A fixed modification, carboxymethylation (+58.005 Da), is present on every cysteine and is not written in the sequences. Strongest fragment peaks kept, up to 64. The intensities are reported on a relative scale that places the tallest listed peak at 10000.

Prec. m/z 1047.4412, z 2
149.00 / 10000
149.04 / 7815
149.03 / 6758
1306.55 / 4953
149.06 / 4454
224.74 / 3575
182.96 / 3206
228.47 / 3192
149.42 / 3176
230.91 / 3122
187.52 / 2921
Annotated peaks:
y12	1306.55
Top hit: SQEATEAAPSCVGDMADTPR - 0.60
Measured neutral mass: 2092.868 Da

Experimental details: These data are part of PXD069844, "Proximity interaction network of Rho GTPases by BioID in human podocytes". Sample origin: Homo sapiens. Recorded for this sample: material: immortalized podocytes, streptavidin pulldown; treatment: BioID bait Rac1; genotype: wild type. The sample was digested using trypsin. MS used: Orbitrap Fusion.